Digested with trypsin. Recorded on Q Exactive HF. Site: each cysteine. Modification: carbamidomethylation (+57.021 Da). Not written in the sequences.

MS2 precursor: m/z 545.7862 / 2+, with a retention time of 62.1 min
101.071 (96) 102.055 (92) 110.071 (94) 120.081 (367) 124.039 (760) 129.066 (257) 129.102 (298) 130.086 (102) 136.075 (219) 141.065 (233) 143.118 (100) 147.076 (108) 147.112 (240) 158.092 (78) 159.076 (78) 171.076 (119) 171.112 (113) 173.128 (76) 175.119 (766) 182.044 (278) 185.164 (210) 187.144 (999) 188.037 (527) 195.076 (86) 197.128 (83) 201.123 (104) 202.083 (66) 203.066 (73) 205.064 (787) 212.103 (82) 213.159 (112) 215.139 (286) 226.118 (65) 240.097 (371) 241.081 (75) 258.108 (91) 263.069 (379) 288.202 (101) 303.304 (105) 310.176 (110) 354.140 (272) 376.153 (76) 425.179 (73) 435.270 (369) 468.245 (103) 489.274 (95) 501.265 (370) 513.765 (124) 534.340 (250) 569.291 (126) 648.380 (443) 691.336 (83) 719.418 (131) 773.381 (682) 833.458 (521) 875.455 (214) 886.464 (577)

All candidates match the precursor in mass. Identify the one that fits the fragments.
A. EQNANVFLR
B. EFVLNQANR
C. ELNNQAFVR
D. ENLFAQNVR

A (EQNANVFLR).

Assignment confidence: high
Peaks accounted for: y(1)+ 175.119; y(2)+ 288.202; y(3)+ 435.270; y(4)+ 534.340; y(5)+ 648.380; y(6)+ 719.418; y(7)+ 833.458; b(2)+ 258.108; y(1)-NH3+ 158.092; b(2)-H2O+ 240.097; b(2)-NH3+ 241.081; b(3)-H2O+ 354.140; b(4)-H2O+ 425.179; a(1)+ 102.055; immonium Q 101.071; immonium F 120.081
Likely also present: GM[+15.9949]LGFTGTYK (2+, m/z 545.77): y(1)+ 147.112; b(2)+ 205.064; y(2)+ 310.176; y(4)+ 468.245; y(5)+ 569.291; y(7)+ 773.381; y(8)+ 886.464